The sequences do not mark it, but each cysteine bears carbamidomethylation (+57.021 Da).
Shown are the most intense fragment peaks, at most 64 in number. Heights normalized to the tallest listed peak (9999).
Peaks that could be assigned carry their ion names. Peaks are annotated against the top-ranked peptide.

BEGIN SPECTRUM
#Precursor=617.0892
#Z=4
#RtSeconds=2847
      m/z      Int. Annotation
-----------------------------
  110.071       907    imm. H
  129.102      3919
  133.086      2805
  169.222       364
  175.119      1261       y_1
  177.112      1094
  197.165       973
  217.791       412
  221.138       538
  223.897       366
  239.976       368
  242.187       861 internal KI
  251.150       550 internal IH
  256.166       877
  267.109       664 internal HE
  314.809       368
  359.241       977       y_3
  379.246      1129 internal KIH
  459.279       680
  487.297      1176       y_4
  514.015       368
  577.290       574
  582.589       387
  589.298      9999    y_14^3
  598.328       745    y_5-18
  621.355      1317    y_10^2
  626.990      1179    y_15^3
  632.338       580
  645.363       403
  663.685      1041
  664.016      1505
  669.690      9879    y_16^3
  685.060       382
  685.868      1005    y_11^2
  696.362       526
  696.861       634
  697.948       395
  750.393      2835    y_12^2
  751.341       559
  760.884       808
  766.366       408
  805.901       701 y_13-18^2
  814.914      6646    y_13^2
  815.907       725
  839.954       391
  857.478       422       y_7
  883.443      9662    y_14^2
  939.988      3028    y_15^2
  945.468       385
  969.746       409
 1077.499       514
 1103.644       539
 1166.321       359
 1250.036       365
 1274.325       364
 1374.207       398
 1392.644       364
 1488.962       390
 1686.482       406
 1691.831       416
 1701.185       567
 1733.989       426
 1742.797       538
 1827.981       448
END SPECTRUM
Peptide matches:
#1 [+42.0106]-FLRKIHEEEVRELQEQLAR | 0.99
Theoretical neutral mass: 2464.3187 Da; Share of listed intensity explained: 65%; Precursor neutral mass: 2464.328 Da; Residues the ladder does not order: F1-R3, V10-E12, L13-E15, L17-A18

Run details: The biological material was derived from Homo sapiens. Digestion of the proteins employed trypsin. Fragment ions were generated by HCD.